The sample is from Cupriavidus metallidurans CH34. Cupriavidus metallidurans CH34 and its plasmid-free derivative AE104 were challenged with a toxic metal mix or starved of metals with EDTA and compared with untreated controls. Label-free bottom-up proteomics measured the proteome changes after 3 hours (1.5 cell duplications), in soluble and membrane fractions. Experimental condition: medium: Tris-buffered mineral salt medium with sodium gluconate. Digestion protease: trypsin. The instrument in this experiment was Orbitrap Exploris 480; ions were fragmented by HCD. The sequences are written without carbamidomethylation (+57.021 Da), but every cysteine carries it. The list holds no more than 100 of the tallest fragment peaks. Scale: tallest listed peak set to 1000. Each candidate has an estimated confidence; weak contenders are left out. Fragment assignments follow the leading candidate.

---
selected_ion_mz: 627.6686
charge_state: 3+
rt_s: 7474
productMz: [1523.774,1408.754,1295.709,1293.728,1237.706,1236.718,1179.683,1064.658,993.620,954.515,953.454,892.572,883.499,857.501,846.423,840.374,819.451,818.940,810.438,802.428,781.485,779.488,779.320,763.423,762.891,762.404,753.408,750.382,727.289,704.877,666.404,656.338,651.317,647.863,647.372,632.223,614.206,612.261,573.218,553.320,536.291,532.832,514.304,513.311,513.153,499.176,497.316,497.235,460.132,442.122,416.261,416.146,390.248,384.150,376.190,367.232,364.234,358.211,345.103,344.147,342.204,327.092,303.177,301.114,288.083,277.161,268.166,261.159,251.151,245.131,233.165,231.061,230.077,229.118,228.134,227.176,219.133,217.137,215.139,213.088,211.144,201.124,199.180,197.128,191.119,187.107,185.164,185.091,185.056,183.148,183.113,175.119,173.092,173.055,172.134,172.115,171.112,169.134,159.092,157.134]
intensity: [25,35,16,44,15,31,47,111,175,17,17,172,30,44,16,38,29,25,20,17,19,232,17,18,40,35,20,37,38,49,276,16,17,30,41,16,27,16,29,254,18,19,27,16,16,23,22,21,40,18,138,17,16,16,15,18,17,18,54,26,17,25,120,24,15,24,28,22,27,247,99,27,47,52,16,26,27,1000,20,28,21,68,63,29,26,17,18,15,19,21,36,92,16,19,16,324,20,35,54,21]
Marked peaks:
175.12,y1
303.18,y3
416.26,y4
553.32,y5
277.16,y5(2+)
666.40,y6
779.49,y7
390.25,y7(2+)
892.57,y8
993.62,y9
497.32,y9(2+)
1064.66,y10
532.83,y10(2+)
1179.68,y11
1293.73,y13
647.37,y13(2+)
1408.75,y14
704.88,y14(2+)
1523.77,y15
818.94,y16(2+)
245.13,b2
536.29,y5-NH3
217.14,a2
171.11,int LG
173.06,int DG
173.09,int AT
197.13,int TL-H2O
199.18,int IL-CO
201.12,int LD-CO
215.14,int TL
227.18,int IL
229.12,int LD
230.08,int DGG
231.06,int DD
251.15,int LH
288.08,int DDG
301.11,int GGDA
342.20,int ILD
344.15,int LDD
345.10,int DDGG
364.23,int LLH
Likeliest peptide: MILDDGGDATLLLHLGAR
Reliability: 99%
Runners-up: n/a
Modified residues: none; Molecular formula: C81H137N23O26S; Explained intensity: 68%; Bonds covered: 14 of 17; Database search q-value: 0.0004; Protein match: Adenosylhomocysteinase (ahcY, Q1LS20)